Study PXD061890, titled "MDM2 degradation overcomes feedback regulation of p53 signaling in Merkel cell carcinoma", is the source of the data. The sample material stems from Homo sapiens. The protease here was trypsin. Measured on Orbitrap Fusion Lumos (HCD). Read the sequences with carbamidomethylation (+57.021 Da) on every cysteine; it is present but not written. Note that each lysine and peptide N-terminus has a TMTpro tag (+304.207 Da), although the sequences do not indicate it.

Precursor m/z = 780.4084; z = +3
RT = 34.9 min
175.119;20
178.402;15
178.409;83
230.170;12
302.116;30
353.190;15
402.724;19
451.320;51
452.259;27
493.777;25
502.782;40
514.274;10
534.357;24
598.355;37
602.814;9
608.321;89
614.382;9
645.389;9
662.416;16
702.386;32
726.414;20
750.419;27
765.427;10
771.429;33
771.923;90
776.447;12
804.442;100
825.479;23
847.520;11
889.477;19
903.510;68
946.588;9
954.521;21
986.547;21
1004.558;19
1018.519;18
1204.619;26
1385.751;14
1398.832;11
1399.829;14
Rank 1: SSEPVVTMSVEYQM(ox)K (confidence 0.99)
Mods: oxidation on M14 | Elemental formula: C89[13C]14H169N19[15N]4O33S2 | Source protein: Protein SON (SON, P18583) | Position in protein: 259-273 | Organism: Homo sapiens | Precursor neutral mass: 2338.203 Da | Order not fixed by the main ion series: S1-E3, P4-V5, S9-V10
Annotation: y1 +K at 451.320 | y2 +M(ox) at 598.355 | y3 +Q at 726.414 | y4 +Y at 889.477 | y5 +E at 1018.519 | y7 +SV at 1204.619 | y7++ at 602.814 | b3 +SSE at 608.321 | b5 +PV at 804.442 | b6 +V at 903.510 | b7 +T at 1004.558 | y2-CH4SO at 534.357 | y3-CH4SO at 662.416 | y4-CH4SO at 825.479 | y5-CH4SO at 954.521 | b7-H2O at 986.547 | a5 at 776.447